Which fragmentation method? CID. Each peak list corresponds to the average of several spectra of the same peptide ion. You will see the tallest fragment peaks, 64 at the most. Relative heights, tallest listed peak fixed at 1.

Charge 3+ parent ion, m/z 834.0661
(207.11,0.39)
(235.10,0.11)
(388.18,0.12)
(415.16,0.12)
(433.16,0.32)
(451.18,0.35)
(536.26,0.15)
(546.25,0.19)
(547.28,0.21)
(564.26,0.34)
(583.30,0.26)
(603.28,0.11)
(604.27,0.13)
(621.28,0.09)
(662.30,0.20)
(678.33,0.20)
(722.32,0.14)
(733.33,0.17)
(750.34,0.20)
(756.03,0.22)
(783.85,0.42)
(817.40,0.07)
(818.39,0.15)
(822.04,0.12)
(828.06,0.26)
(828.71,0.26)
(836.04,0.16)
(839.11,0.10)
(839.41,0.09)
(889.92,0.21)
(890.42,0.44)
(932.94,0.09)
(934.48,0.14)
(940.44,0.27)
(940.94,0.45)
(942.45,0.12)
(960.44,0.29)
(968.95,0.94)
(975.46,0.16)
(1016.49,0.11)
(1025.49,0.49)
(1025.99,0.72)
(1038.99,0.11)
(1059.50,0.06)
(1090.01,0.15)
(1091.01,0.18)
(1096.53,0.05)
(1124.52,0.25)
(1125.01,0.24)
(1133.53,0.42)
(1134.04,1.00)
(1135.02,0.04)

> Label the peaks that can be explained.
* 547.28 = y4
* 662.30 = y5
* 733.33 = y6
* 975.46 = y8
* 783.85 = y13^2
* 889.92 = y15^2
* 940.44 = y16^2
* 968.95 = y17^2
* 1025.49 = y18^2
* 1090.01 = y19^2
* 1133.53 = y20^2
* 756.03 = y20^3
* 235.10 = b2
* 451.18 = b4
* 564.26 = b5
* 621.28 = b6
* 722.32 = b7
* 934.48 = b9
* 960.44 = y17-17^2
* 1016.49 = y18-18^2
* 1124.52 = y20-18^2
* 1125.01 = y20-17^2
* 433.16 = b4-18
* 546.25 = b5-18
* 603.28 = b6-18
* 817.40 = b8-18
* 207.11 = a2
* 536.26 = a5
* 828.06 = p-18^3
* 940.94 = y16^2 M+1
* 1025.99 = y18^2 M+1
* 1134.04 = y20^2 M+1

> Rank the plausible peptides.
1. SFSELGTLVENSNFELADDREK, high